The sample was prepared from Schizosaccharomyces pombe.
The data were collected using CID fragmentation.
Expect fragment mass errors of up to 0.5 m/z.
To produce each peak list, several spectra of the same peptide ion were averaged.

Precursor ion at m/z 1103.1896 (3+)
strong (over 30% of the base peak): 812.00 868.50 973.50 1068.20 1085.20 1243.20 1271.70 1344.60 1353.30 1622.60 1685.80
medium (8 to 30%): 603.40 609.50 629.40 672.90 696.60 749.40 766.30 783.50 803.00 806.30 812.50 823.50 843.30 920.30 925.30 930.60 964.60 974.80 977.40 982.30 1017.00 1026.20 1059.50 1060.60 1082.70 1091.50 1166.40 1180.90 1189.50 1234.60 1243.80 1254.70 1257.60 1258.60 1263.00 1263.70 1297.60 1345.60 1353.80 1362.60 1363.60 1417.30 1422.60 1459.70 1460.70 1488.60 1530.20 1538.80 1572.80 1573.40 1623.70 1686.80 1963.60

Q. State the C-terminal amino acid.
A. Arginine (R)

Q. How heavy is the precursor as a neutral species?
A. 3306.547 Da. Working: subtract the proton mass 1.00728 from the m/z, then multiply by 3.

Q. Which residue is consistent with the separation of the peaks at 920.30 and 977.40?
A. The residue matching the gap of 57.10 is glycine (G), residue mass 57.02.

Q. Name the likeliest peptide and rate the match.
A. QQFAQYGPGPNSSPIIYDSPTEFSSYLTGR
Probability: 0.99

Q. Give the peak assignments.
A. 783.50: y7, 930.60: y8, 1059.50: y9, 1257.60: y11, 1344.60: y12, 1622.60: y14, 812.00: y14(2+), 868.50: y15(2+), 973.50: y17(2+), 1060.60: y19(2+), 1166.40: y21(2+), 1243.20: y23(2+), 1271.70: y24(2+), 1353.30: y25(2+), 1417.30: y26(2+), 603.40: b5, 766.30: b6, 823.50: b7, 920.30: b8, 977.40: b9, 1362.60: b13, 1572.80: b15, 1685.80: b16, 843.30: b16(2+), 1026.20: b19(2+), 1189.50: b22(2+), 1538.80: b28(2+), 964.60: y17-H2O(2+), 749.40: b6-NH3, 806.30: b7-NH3, 1297.60: b24-H2O(2+), 1422.60: b26-H2O(2+), 925.30: y16(2+) or b17(2+), 1017.00: y18(2+) or b19-H2O(2+), 1459.70: y13 or b14, 1258.60: y11 iso1, 1363.60: b13 iso1, 1623.70: y14 iso1, 1686.80: b16 iso1